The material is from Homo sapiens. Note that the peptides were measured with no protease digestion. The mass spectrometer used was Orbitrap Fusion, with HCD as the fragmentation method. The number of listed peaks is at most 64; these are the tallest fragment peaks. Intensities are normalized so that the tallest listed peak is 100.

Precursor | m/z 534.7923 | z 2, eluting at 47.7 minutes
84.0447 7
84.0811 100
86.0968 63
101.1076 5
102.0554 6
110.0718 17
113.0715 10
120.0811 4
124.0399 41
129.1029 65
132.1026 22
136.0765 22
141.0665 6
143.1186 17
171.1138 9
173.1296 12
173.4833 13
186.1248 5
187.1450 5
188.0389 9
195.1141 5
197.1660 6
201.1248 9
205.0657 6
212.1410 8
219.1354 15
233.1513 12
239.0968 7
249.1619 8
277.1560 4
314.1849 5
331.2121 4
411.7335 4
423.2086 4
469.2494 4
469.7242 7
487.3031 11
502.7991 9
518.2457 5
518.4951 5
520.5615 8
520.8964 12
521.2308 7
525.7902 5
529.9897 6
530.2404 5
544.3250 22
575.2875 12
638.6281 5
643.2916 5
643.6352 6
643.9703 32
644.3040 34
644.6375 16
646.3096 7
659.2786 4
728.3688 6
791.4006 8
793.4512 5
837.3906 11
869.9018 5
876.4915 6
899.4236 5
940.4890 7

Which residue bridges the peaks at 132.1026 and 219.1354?
Peak-to-peak difference 87.0328; matches serine (S), residue mass 87.0320.

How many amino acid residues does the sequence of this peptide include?
The peptide has 9 residues.

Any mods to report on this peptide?
Yes; oxidation on M2.

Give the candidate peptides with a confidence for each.
KM[Oxidation]FKGLESL (confidence 98%)

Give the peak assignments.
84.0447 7 E-H2O immonium
84.0811 100 K-NH3 immonium
86.0968 63 L/I immonium
101.1076 5 a1
102.0554 6 E immonium
110.0718 17 n/a
113.0715 10 n/a
120.0811 4 F immonium
124.0399 41 n/a
129.1029 65 n/a
132.1026 22 y1
136.0765 22 n/a
141.0665 6 n/a
143.1186 17 n/a
171.1138 9 n/a
173.1296 12 n/a
173.4833 13 n/a
186.1248 5 n/a
187.1450 5 n/a
188.0389 9 n/a
195.1141 5 n/a
197.1660 6 n/a
201.1248 9 y2-H2O
205.0657 6 n/a
212.1410 8 b2-CH4SO
219.1354 15 y2
233.1513 12 n/a
239.0968 7 n/a
249.1619 8 n/a
277.1560 4 n/a
314.1849 5 n/a
331.2121 4 n/a
411.7335 4 n/a
423.2086 4 b3
469.2494 4 b8^2
469.7242 7 n/a
487.3031 11 b4-CH4SO
502.7991 9 p-CH4SO^2
518.2457 5 n/a
518.4951 5 n/a
520.5615 8 n/a
520.8964 12 n/a
521.2308 7 n/a
525.7902 5 p-H2O^2
529.9897 6 n/a
530.2404 5 n/a
544.3250 22 b5-CH4SO
575.2875 12 n/a
638.6281 5 n/a
643.2916 5 n/a
643.6352 6 n/a
643.9703 32 n/a
644.3040 34 n/a
644.6375 16 n/a
646.3096 7 n/a
659.2786 4 n/a
728.3688 6 n/a
791.4006 8 n/a
793.4512 5 y7
837.3906 11 n/a
869.9018 5 n/a
876.4915 6 y8-CH4SO
899.4236 5 n/a
940.4890 7 y8